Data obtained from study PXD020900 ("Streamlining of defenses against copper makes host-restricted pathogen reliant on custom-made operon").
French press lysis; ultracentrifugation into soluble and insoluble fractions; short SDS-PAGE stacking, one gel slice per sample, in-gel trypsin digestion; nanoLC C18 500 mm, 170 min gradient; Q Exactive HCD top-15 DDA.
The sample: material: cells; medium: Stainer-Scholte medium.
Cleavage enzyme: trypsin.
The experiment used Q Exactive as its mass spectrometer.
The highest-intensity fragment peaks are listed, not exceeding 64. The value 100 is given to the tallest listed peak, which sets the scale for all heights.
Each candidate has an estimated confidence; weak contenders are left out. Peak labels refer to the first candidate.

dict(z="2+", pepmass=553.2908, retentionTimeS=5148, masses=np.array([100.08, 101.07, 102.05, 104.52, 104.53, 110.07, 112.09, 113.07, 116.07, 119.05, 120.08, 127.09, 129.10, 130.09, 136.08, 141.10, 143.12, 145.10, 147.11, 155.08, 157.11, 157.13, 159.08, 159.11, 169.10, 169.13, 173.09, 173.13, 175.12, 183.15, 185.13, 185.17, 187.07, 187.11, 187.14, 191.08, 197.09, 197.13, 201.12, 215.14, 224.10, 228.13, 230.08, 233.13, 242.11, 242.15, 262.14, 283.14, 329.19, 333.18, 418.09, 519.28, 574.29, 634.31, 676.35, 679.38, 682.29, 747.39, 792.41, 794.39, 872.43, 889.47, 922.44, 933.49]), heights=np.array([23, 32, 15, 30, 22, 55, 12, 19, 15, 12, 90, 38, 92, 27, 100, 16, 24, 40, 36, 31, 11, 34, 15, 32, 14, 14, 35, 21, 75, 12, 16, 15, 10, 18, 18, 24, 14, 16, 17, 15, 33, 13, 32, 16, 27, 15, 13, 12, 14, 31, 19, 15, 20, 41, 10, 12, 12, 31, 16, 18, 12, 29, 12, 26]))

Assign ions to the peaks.
y1-H2O at 129.10 | y6 at 634.31 | a2 at 145.10 | y1 at 147.11 | b2 at 173.09 | y7 at 747.39 | b2-H2O at 155.08 | y3 at 333.18 | b3-H2O at 242.11 | y1-NH3 at 130.09 | y9 at 933.49 | y5 at 519.28 | y2 at 262.14

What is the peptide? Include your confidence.
  ATSVIDSVADK (0.99)

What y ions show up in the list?
y1, y2, y3, y5, y6, y7 and y9.